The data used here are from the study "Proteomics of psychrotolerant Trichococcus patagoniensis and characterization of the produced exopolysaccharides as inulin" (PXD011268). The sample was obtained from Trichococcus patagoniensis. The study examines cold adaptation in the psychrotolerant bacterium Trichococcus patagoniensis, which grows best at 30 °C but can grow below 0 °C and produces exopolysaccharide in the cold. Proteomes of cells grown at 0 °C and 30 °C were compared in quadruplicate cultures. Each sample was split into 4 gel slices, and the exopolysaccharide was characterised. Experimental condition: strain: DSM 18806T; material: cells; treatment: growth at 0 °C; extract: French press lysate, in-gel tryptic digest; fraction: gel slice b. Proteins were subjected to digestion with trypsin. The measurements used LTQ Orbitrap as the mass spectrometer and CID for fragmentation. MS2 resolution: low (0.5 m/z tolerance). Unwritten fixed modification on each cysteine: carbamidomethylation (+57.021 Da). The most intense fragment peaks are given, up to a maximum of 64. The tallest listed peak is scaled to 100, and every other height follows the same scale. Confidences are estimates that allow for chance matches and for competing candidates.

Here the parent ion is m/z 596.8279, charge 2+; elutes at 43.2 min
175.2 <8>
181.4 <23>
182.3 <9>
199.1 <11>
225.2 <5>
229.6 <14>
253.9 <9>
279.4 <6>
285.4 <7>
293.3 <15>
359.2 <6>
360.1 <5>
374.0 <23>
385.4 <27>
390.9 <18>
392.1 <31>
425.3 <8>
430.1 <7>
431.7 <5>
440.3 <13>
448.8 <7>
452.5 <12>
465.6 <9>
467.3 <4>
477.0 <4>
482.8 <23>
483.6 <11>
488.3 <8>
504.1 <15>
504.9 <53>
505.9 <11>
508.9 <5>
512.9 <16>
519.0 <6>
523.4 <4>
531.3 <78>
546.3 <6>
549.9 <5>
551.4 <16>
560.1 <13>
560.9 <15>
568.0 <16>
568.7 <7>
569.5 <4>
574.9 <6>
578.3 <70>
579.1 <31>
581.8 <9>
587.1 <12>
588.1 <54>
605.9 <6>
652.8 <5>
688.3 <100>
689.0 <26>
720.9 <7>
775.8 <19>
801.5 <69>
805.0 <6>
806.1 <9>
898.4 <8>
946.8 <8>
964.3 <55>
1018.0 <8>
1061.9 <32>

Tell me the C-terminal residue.
R = arginine.

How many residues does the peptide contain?
It contains 10 residues.

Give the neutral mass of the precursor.
1191.641 Da, found by subtracting 1.00728 from the m/z and multiplying the difference by 2.

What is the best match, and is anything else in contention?
MPYITDILAR [near certain]

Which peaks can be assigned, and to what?
y1 175.2 | y3 359.2 | b3-H2O 374.0 | b3 392.1 | y8++ 482.8 | b4 504.9 | b4 iso1 505.9 | y9++ 531.3 | prec-H2O++ 588.1 | y6 688.3 | y7 801.5 | y8 964.3 | y9 1061.9

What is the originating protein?
Enolase (eno, A0A2T5IN80), residues 1 to 10.

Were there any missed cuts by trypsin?
It has none.

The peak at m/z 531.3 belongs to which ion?
m/z 531.3 is labelled y9++, which refers to the last 9 residues (PYITDILAR), charge 2+.